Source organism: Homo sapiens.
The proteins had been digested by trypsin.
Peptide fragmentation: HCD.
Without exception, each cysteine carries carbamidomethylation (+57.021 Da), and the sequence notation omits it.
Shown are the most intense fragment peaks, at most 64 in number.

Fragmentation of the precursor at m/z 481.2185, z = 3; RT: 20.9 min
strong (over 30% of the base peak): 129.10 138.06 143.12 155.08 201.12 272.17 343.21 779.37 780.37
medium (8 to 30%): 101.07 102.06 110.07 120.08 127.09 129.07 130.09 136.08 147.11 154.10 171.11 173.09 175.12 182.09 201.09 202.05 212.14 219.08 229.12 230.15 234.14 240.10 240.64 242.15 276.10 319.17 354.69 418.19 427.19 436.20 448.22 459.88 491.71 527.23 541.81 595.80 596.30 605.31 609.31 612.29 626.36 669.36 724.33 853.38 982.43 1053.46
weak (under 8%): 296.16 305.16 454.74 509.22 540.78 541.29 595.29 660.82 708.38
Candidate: AM[Oxidation]GLAEEDEHAPR
Conf.: 0.99
PTMs: oxidation on M2; Molecular formula: C58H92N18O23S; Theoretical neutral mass: 1440.6303 Da; Mass error: +2.3 ppm; From protein: DNA-binding protein RFX5 (RFX5, P48382); Observed mass: 1440.634 Da; Order taken from the database: A1-M2
Explained peaks: 102.06 (imm(E)) | 110.07 (imm(H)) | 155.08 (b2-CH4SO) | 175.12 (y1) | 219.08 (b2) | 240.64 (y4^2) | 242.15 (GLA internal) | 272.17 (y2) | 276.10 (b3) | 296.16 (y5-H2O^2) | 305.16 (y5^2) | 343.21 (y3) | 418.19 (y7-H2O^2) | 427.19 (y7^2) | 459.88 (prec-CH4SO^3) | 491.71 (y8^2) | 527.23 (y9^2) | 609.31 (y5) | 612.29 (y11^2) | 724.33 (y6) | 853.38 (y7) | 982.43 (y8) | 1053.46 (y9)